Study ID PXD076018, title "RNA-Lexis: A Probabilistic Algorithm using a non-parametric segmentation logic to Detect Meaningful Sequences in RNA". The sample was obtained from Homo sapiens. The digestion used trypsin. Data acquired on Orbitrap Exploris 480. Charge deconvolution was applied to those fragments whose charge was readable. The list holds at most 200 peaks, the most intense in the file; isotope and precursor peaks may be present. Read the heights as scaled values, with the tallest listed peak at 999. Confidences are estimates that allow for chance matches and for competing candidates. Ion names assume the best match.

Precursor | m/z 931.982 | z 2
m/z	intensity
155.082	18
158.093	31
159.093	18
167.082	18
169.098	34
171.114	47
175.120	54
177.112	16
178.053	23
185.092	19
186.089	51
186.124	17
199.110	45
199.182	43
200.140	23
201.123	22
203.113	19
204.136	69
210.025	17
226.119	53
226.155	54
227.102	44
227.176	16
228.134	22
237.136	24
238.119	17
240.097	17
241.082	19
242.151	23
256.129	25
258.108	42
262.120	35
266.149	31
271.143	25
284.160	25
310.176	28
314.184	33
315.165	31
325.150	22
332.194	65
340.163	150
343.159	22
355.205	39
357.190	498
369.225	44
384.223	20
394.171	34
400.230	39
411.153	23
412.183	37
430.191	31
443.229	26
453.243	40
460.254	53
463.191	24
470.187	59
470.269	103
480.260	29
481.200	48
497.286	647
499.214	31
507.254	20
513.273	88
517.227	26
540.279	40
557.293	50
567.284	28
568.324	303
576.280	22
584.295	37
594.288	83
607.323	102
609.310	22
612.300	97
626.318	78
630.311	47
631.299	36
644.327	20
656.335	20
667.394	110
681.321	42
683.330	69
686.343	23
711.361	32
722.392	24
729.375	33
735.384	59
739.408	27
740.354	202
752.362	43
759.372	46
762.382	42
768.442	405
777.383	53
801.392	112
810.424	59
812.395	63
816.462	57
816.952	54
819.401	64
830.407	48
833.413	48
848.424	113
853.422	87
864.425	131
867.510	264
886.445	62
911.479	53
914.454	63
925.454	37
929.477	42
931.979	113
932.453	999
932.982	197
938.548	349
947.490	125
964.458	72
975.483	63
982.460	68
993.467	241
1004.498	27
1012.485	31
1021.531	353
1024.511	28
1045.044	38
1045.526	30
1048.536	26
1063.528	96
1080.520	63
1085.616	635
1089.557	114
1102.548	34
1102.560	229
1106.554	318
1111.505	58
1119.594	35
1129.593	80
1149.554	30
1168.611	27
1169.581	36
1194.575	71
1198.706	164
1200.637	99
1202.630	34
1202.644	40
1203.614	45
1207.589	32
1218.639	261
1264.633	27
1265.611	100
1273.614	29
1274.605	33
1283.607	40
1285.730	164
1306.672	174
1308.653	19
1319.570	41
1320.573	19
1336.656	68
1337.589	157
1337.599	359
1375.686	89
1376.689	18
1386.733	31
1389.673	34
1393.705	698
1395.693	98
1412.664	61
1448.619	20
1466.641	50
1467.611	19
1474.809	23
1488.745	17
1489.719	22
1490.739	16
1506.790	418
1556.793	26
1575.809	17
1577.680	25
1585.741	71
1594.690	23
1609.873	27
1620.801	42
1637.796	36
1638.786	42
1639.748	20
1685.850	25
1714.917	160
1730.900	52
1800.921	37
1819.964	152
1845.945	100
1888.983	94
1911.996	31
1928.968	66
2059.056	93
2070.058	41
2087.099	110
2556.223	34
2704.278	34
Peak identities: 204.136 is y2, 332.194 is y3, 460.254 is y4, 607.323 is y5, 735.384 is y6, 864.425 is y7, 993.467 is y8, 1106.554 is y9, 1306.672 is y11, 1393.705 is y12, 1506.790 is y13, 186.089 is b2, 357.190 is b3, 470.269 is b4, 186.124 is y2-18, 314.184 is y3-18, 315.165 is y3-17, 443.229 is y4-17, 1375.686 is y12-18, 340.163 is b3-17, 453.243 is b4-17, 540.279 is b5-17, 739.408 is b7-18, 158.093 is a2, 1376.689 is y12-18 13C
Peptide call: NAK(carb)ISSLLEEQFQQGK (0.90)
PTMs: carbamylation on K3
Theoretical neutral mass: 1861.9534 Da
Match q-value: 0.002
Species: Homo sapiens
Observed mass: 1861.949 Da
Stretches of unproven order: N1-A2, S6-L7, G15-K16